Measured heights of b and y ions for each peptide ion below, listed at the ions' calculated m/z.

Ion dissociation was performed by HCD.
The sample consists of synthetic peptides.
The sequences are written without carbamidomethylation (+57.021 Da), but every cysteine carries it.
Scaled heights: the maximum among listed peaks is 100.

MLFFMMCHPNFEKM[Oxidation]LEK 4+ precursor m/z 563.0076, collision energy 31
147.113 | 24 "y1"
245.132 | 45 "b2"
276.155 | 7 "y2"
389.239 | 7 "y3"
392.200 | 7 "b3"
536.275 | 8 "y4"
539.269 | 2 "b4"
570.921 | 7 "y13+++"
576.292 | 21 "y9++"
619.943 | 9 "y14+++"
644.821 | 15 "y10++"
664.370 | 13 "y5"
668.966 | 2 "y15+++"
724.837 | 27 "y11++"
790.357 | 53 "y12++"
793.412 | 2 "y6"
855.877 | 100 "y13++"
857.374 | 32 "b13++"
929.411 | 50 "y14++"
940.481 | 5 "y7"
1002.946 | 7 "y15++"
1151.577 | 31 "y9"
1288.635 | 2 "y10"

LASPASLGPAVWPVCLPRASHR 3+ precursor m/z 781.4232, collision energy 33
175.119 | 19 "y1"
185.128 | 14 "b2"
272.160 | 6 "b3"
369.213 | 5 "b4"
440.250 | 3 "b5"
470.247 | 2 "y4"
527.282 | 3 "b6"
596.822 | 18 "y10++"
640.366 | 2 "b7"
689.862 | 19 "y11++"
739.396 | 11 "y12++"
774.914 | 6 "y13++"
823.441 | 62 "y14++"
851.952 | 100 "y15++"
908.494 | 24 "y16++"
952.010 | 27 "y17++"
987.528 | 14 "y18++"
1036.055 | 15 "y19++"
1079.571 | 4 "y20++"
1192.637 | 5 "y10"

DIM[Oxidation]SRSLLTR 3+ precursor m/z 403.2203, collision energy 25
175.119 | 4 "y1"
229.118 | 7 "b2"
276.167 | 2 "y2"
310.147 | 1 "b5++"
373.238 | 1 "y6++"
376.154 | 2 "b3"
389.251 | 8 "y3"
416.754 | 24 "y7++"
490.271 | 100 "y8++"
502.335 | 1 "y4"
517.271 | 1 "b9++"
546.813 | 3 "y9++"
589.367 | 3 "y5"
706.319 | 1 "b6"
819.403 | 1 "b7"

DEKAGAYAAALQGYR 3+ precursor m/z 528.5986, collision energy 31
175.119 | 16 "y1"
245.077 | 2 "b2"
262.135 | 4 "y4++"
318.677 | 12 "y5++"
338.182 | 6 "y2"
368.169 | 4 "b7++"
395.204 | 63 "y3"
403.688 | 21 "b8++"
439.206 | 13 "b9++"
444.209 | 6 "b4"
474.725 | 2 "b10++"
501.230 | 2 "b5"
523.262 | 100 "y4"
572.267 | 15 "b6"
636.346 | 66 "y5"
707.383 | 53 "y6"
735.331 | 30 "b7"
778.421 | 30 "y7"
806.368 | 37 "b8"
849.458 | 8 "y8"
877.405 | 26 "b9"
948.442 | 25 "b10"
1061.526 | 2 "b11"

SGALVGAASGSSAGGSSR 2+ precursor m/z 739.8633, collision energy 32
145.061 | 4 "b2"
175.119 | 2 "y1"
216.098 | 45 "b3"
262.151 | 1 "y2"
329.182 | 41 "b4"
349.183 | 1 "y3"
406.204 | 2 "y4"
426.694 | 1 "y10++"
428.250 | 10 "b5"
462.212 | 1 "y11++"
463.226 | 6 "y5"
485.272 | 3 "b6"
534.263 | 4 "y6"
556.309 | 4 "b7"
575.776 | 1 "y14++"
621.295 | 5 "y7"
627.346 | 2 "b8"
708.327 | 7 "y8"
714.378 | 1 "b9"
765.349 | 22 "y9"
852.381 | 38 "y10"
923.418 | 35 "y11"
994.455 | 18 "y12"
1051.476 | 100 "y13"
1150.545 | 23 "y14"
1263.629 | 1 "y15"

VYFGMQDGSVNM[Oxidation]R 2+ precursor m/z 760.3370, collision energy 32
175.119 | 12 "y1"
263.139 | 100 "b2"
322.154 | 7 "y2"
410.207 | 7 "b3"
436.197 | 30 "y3"
461.706 | 8 "y8++"
467.229 | 16 "b4"
527.226 | 5 "y9++"
535.266 | 15 "y4"
555.737 | 2 "y10++"
598.269 | 5 "b5"
622.298 | 13 "y5"
629.271 | 17 "y11++"
679.319 | 68 "y6"
710.803 | 2 "y12++"
726.328 | 1 "b6"
794.346 | 69 "y7"
922.405 | 58 "y8"
1053.445 | 18 "y9"
1110.467 | 61 "y10"
1257.535 | 35 "y11"
1420.598 | 2 "y12"